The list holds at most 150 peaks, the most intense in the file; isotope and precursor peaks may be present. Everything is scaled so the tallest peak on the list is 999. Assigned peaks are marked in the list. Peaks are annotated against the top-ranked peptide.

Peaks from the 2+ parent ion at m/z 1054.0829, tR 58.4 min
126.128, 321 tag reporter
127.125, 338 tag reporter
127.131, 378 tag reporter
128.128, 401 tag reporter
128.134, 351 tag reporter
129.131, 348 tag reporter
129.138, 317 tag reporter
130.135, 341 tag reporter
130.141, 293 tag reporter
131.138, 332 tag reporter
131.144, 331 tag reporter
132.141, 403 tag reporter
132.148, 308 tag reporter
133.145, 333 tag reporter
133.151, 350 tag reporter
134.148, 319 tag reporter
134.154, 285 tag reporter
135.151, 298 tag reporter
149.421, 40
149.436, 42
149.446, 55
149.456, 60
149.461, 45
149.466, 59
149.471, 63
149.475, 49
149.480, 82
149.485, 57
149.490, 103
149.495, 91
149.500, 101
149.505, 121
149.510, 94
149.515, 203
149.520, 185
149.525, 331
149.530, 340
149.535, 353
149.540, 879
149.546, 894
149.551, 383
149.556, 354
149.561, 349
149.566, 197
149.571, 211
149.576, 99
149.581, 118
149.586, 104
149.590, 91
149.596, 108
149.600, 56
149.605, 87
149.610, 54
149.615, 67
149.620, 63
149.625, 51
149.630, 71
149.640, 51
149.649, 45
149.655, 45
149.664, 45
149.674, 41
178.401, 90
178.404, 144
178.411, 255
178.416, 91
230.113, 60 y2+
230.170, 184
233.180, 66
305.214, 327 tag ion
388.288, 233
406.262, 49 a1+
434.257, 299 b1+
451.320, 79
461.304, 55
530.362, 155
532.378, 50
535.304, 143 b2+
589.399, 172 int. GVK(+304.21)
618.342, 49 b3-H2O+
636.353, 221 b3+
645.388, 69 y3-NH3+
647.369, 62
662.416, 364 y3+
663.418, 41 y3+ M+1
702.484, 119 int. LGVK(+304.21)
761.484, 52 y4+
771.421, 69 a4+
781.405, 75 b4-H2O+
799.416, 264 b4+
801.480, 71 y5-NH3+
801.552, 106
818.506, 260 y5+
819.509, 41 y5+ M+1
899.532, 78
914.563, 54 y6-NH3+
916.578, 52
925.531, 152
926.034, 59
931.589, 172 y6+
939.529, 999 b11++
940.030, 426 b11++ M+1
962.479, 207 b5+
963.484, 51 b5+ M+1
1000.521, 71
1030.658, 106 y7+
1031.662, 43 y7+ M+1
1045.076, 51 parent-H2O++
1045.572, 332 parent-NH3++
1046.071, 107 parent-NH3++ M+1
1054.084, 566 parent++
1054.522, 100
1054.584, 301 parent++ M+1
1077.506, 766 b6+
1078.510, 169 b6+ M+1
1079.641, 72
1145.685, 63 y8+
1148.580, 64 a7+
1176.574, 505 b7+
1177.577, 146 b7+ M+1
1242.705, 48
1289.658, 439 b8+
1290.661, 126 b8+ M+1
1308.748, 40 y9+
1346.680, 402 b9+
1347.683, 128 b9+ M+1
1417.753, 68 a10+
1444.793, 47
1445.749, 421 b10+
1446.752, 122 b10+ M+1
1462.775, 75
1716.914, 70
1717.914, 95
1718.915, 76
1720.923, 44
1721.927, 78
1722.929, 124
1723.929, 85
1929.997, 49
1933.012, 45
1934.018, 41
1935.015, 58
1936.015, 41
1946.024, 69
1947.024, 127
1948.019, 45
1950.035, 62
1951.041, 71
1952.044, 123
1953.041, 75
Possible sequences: {"(+304.21)-ETTYYDVLGVK(+304.21)PN": 0.99}
Molecular formula: C84[13C]14H153N17[15N]4O29
Precursor error: +0.9 ppm
Share of listed intensity explained: 60%
Backbone bonds with an ion: 11 of 12
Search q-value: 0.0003
Organism: Homo sapiens
Neutral mass: 2106.151 Da
Residues the ladder does not order: P12-N13

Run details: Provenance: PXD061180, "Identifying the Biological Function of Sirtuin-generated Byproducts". The sample is from Homo sapiens. Sample conditions: strain: HCT116; material: cell lysate; extract: soluble fraction after 48-58 °C heat gradient; multiplexed treatments: water control, O-acetyl-ADP-ribose, ADP-ribose, nicotinamide, NAD, AMP (1 mM each). Protease: trypsin. The peptide ions were fragmented by HCD; the mass spectrometer was Orbitrap Fusion Lumos.